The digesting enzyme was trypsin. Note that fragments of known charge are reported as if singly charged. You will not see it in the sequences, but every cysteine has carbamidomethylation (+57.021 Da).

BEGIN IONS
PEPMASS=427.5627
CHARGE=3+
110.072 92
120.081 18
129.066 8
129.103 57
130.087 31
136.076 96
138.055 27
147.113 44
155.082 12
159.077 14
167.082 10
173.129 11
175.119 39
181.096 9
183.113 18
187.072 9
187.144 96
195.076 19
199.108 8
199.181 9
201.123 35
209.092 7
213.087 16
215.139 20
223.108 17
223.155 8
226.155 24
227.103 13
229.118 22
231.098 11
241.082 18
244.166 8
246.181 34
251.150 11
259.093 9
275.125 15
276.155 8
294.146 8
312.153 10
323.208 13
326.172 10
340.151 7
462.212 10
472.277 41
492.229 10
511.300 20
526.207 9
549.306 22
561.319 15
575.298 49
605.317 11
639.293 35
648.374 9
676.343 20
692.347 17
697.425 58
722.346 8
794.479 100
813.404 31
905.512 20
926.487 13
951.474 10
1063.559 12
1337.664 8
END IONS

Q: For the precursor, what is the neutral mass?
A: That works out to 1279.666 Da: (m/z − 1.00728) × 3.

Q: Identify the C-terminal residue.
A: K, that is, lysine.

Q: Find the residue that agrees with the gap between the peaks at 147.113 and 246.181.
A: Between the peaks lies a gap of 99.068, matching valine (V), for which the residue mass is 99.068.

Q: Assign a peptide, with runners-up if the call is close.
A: EEVEPPKPEVK, probability 0.99

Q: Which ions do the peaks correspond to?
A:
mz,ion
129.103,y1-H2O
130.087,y1-NH3
147.113,y1
231.098,a2
241.082,b2-H2O
246.181,y2
259.093,b2
323.208,int PPK
326.172,int VEP
340.151,b3-H2O
472.277,y4
549.306,int PPKPE
648.374,int PPKPEV
697.425,y6
794.479,y7
905.512,y8-H2O

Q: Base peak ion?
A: The peak at m/z 794.479 is y7: the last 7 residues (PPKPEVK), charge 1+.